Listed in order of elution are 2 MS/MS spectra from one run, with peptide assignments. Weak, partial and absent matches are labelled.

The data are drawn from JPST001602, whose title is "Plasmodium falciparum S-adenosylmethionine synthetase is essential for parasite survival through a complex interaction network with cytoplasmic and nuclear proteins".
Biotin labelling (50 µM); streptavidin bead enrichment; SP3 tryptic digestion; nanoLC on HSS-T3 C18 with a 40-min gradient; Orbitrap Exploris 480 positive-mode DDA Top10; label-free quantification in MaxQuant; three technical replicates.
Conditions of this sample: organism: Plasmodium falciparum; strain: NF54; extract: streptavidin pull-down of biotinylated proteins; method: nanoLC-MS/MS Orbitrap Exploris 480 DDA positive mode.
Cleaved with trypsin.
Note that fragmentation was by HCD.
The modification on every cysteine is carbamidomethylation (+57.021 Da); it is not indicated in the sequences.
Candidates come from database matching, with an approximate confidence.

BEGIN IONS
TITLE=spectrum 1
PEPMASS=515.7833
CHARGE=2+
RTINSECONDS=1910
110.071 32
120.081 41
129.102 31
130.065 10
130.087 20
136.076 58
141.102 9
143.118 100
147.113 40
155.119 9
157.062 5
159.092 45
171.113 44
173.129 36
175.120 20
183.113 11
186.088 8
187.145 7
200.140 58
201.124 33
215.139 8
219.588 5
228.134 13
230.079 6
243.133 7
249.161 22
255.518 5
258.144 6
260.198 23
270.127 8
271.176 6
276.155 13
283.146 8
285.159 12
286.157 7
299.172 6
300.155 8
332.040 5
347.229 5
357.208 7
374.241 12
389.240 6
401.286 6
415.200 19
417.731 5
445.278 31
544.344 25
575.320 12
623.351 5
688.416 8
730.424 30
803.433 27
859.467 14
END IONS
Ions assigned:
m/z 147.113: y1
m/z 276.155: y2
m/z 389.240: y3
m/z 575.320: y4
m/z 803.433: y6
m/z 228.134: b2
m/z 129.102: y1-H2O
m/z 130.087: y1-NH3
m/z 258.144: y2-H2O
m/z 200.140: a2
m/z 415.200: int(DIW)
m/z 159.092: immonium W
Candidates, best first:
1. NIDIWIEK - 95%

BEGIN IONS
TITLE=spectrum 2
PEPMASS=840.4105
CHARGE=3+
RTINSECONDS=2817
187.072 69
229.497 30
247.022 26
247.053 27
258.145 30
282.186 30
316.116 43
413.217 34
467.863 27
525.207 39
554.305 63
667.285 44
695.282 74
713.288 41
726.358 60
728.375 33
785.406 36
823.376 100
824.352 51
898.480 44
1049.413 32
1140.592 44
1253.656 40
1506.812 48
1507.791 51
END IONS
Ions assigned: -
Candidates, best first: no reliable match